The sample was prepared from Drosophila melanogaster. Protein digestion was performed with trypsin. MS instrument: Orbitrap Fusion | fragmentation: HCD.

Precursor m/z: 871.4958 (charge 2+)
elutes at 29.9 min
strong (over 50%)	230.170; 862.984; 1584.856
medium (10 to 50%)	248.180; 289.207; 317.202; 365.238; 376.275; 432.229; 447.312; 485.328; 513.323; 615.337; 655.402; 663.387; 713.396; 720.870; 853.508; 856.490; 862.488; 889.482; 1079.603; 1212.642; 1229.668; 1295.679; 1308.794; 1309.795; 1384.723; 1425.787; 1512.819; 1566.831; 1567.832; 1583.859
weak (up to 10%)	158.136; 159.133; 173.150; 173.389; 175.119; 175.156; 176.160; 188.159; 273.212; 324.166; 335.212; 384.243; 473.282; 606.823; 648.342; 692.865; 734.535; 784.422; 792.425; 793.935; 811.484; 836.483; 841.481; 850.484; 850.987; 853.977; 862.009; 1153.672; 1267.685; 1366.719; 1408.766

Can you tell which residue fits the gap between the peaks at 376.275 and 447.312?
The step is 71.037; alanine (A) has residue mass 71.037 and matches it.

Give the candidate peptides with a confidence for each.
[TMT6plex]-SPVPSRPESEAK[TMT6plex] (very strong)

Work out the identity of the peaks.
ion	m/z
y1	376.275
y2	447.312
y4	663.387
y5	792.425
y6	889.482
y9	1229.668
y9^2	615.337
y11	1425.787
y11^2	713.396
b1	317.202
b3	513.323
b6	853.508
b8	1079.603
b10	1295.679
b10^2	648.342
b11	1366.719
y9-17	1212.642
y9-17^2	606.823
y11-17	1408.766
b6-17	836.483
a1	289.207
a3	485.328
a10	1267.685
parent-18^2	862.488
parent-17^2	862.984
intact tag	230.170